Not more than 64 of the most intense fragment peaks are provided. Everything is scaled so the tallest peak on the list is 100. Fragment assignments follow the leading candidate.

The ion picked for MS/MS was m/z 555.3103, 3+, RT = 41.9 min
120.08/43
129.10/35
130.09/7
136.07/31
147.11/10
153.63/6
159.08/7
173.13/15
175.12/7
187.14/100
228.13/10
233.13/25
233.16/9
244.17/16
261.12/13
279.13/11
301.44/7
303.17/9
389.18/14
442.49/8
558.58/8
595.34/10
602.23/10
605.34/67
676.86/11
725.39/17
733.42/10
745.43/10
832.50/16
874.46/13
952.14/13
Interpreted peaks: 175.12 -> y1 | 605.34 -> y5 | 303.17 -> y5²⁺ | 733.42 -> y6 | 832.50 -> y7 | 595.34 -> y10²⁺ | 676.86 -> y11²⁺ | 725.39 -> y12²⁺ | 187.14 -> a2 | 233.13 -> internal PY-CO | 261.12 -> internal PY | 120.08 -> immonium F | 136.07 -> immonium Y
Possible identities:
- TIPYQQTVKPSFVR	99%
Modifications: none
Chemical formula: C77H122N20O21
Intensity explained: 63%
Bonds covered: 7 of 13
Order not fixed by the main ion series: T1-I2, Q5-T7, P10-V13

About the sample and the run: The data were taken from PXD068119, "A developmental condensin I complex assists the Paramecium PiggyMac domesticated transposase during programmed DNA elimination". The biological source of the sample is Paramecium tetraurelia. The enzyme used for digestion was trypsin. Measurements were performed with timsTOF Pro 2 as the instrument.